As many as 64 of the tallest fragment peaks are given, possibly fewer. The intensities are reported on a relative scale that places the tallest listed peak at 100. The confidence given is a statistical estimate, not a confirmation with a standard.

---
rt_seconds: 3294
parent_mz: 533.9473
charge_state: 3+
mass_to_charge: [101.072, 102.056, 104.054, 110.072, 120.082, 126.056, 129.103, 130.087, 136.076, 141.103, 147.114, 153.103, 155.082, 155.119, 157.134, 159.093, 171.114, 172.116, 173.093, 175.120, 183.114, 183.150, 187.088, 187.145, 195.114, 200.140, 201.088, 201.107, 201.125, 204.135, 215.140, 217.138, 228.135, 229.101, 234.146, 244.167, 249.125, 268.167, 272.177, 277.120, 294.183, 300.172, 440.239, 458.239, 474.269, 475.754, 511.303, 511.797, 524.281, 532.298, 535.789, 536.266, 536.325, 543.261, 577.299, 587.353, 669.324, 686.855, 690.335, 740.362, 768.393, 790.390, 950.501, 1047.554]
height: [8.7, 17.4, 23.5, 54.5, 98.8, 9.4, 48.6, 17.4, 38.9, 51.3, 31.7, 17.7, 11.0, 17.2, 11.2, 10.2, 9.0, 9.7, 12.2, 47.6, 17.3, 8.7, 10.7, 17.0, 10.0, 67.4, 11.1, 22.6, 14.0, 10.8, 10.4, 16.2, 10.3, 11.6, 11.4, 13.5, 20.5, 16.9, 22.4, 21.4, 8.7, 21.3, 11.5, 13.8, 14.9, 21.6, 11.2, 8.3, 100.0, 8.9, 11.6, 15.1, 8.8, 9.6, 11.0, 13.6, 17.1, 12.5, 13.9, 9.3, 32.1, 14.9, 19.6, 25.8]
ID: NIPPMPPLYHHQR
Certainty: near certain
Modifications: none
Elemental formula: C73H110N22O17S
Calculated monoisotopic mass: 1598.8140 Da
Intensity explained: 36%
Protein: Hgt19p (HGT19, Q5A7L9)
Position in protein: 600-612
Organism: Candida albicans
Neutral mass: 1598.820 Da
Residues whose order the peaks leave open: N1-I2, P3-M5, P7-L8, H11-Q12
Peak identities: imm(Q) 101.072; imm(M) 104.054; imm(H) 110.072; imm(Y) 136.076; y1 175.120; a2 200.140; b2 228.135; y3 440.239; y11+++ 458.239; y7++ 475.754; y8++ 524.281; y4 577.299; y11++ 686.855; y5 740.362; y7 950.501; y8 1047.554

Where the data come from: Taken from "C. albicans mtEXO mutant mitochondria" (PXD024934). Species of origin: Candida albicans. Conditions of this sample: material: isolated mitochondria; extract: FASP trypsin digest. Enzyme: trypsin. Instrument: LTQ Orbitrap Elite; fragmentation: HCD.